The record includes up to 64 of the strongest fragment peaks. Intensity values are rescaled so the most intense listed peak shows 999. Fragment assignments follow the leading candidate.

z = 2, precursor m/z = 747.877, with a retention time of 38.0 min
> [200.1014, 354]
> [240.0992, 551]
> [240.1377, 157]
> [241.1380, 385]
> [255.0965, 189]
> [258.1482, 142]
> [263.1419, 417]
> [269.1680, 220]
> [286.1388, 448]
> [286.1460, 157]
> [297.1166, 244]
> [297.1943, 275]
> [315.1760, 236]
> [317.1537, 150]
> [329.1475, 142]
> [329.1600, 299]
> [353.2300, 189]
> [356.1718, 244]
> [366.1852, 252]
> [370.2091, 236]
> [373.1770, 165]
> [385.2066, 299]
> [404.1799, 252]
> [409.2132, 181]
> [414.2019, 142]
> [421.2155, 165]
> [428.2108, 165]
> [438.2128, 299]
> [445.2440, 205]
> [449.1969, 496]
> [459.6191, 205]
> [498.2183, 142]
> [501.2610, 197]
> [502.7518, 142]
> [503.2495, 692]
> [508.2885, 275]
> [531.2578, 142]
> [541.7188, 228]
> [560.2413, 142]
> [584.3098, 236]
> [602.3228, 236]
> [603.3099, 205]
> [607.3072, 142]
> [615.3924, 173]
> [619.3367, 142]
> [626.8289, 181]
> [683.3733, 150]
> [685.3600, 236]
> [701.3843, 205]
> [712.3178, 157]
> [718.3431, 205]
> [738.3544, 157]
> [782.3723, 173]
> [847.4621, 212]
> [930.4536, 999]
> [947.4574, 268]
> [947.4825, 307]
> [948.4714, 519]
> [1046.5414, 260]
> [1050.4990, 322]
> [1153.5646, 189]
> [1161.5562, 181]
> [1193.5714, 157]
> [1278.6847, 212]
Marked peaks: y4 at 445.24 | y6 at 603.31 | y9 at 947.48 | y10 at 1046.54 | b3 at 286.14 | b4 at 449.20 | b10 at 1050.50 | y2-H2O at 200.10 | y3-NH3 at 329.15 | y4-NH3 at 428.21 | y9-NH3 at 930.45 | b8-NH3²⁺ at 438.21 | a3 at 258.15
Ranked matches: {"DGIYVSEKGTVQQA": 0.90}
PTMs: none
Theoretical neutral mass: 1493.7362 Da
Bonds covered: 5 of 13
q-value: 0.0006
Residues whose order the peaks leave open: D1-I3, S6-K8, G9-T10, V11-A14

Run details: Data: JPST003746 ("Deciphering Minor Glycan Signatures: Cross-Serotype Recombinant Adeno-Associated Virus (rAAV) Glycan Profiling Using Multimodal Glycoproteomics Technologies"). Conditions of this sample: organism: adeno-associated virus (recombinant vector); strain: AAV serotype 5; material: purified recombinant AAV vector preparation. Enzyme: Asp-N. Mass spectrometer used: timsTOF fleX MALDI-2.